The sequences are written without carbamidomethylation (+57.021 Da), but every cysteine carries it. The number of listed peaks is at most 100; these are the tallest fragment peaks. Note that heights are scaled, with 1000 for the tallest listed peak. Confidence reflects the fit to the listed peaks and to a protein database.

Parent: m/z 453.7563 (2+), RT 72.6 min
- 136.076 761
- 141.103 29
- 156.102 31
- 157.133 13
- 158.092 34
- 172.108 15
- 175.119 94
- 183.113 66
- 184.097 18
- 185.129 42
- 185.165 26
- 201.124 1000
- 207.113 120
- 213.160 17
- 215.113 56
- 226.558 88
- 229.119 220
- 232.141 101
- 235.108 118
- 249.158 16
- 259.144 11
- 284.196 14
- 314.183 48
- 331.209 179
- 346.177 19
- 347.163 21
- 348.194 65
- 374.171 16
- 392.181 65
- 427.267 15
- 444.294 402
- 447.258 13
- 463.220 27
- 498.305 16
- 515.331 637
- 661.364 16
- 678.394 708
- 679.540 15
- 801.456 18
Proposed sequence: DLYALVGR, probability 99%
Mods: none; Formula: C41H67N11O12; Calculated mass: 905.4971 Da; Share of listed intensity explained: 93%; Bond coverage: 6 of 7; From protein: 5'-nucleotidase/2',3'-cyclic phosphodiesterase-like hydrolase (Ferpe_1001, H9UC67); Organism: Fervidobacterium pennivorans; Residues the ladder does not order: D1-L2
Ions assigned: [(136.076, "imm(Y)"), (157.133, "internal AL-CO"), (158.092, "y1-NH3"), (175.119, "y1"), (185.129, "internal AL"), (185.165, "internal LV-CO"), (201.124, "a2"), (207.113, "internal YA-CO"), (213.160, "internal LV"), (215.113, "y2-NH3"), (229.119, "b2"), (232.141, "y2"), (235.108, "internal YA"), (284.196, "internal ALV"), (314.183, "y3-NH3"), (331.209, "y3"), (348.194, "internal LYA"), (374.171, "b3-H2O"), (392.181, "b3"), (427.267, "y4-NH3"), (444.294, "y4"), (447.258, "internal YALV"), (463.220, "b4"), (498.305, "y5-NH3"), (515.331, "y5"), (661.364, "y6-NH3"), (678.394, "y6")]

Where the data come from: Material from Fervidobacterium pennivorans DSM 9078 was analysed. The sample: strain: DSM 9078; genome: CP003260. Protein cleavage by trypsin. Acquisition was done on Orbitrap Exploris 480.